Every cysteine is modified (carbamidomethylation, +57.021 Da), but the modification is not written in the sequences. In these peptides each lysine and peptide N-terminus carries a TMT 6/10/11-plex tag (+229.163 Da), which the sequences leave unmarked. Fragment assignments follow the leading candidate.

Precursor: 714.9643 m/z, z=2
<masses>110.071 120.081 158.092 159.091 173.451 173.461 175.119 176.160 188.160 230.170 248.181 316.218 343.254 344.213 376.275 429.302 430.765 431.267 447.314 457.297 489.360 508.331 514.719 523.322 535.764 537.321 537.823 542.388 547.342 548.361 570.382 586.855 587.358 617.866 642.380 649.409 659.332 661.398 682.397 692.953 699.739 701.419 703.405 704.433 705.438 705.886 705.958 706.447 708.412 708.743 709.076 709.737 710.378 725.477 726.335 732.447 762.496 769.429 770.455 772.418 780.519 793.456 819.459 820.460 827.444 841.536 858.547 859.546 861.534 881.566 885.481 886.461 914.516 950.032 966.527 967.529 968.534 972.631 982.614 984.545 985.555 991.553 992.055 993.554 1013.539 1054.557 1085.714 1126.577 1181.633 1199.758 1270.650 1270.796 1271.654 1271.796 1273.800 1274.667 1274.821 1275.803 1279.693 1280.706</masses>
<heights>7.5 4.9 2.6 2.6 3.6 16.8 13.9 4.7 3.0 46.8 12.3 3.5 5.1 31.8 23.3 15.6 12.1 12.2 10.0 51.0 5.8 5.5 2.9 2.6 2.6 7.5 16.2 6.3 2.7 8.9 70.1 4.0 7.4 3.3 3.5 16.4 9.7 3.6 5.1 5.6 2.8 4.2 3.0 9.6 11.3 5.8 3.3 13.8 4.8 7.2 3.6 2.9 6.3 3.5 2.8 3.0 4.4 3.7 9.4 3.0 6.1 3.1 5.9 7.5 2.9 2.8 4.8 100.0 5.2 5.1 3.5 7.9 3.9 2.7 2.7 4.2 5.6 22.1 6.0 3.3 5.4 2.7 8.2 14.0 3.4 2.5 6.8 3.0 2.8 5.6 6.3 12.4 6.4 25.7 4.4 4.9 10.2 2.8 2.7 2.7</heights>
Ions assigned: 376.275 (y1+), 447.314 (y2+), 548.361 (y3+), 649.409 (y4+), 762.496 (y5+), 859.546 (y6+), 972.631 (y7+), 1085.714 (y8+), 344.213 (b1+), 457.297 (b2+), 570.382 (b3+), 780.519 (b5+), 881.566 (b6+), 982.614 (b7+), 841.536 (y6-H2O+), 316.218 (a1+), 429.302 (a2+), 542.388 (a3+), 705.958 (prec-H2O++), 706.447 (prec-NH3++), 230.170 (whole tag)
Rank 1: NILPITTAK
Confidence in the match: 0.99
Modified residues: only the fixed ones | Formula: C60[13C]8H119N13[15N]2O17 | Precursor mass error: +1.6 ppm | Intensity explained: 49% | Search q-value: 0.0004 | Observed mass: 1427.914 Da

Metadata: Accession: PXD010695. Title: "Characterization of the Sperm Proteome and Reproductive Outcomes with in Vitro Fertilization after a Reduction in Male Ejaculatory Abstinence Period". In terms of species, the sample is from Homo sapiens. Recorded for this sample: material: sperm from semen; clinical group: normal. The proteins had been digested by trypsin. Fragmentation by HCD; spectra measured on Orbitrap Fusion.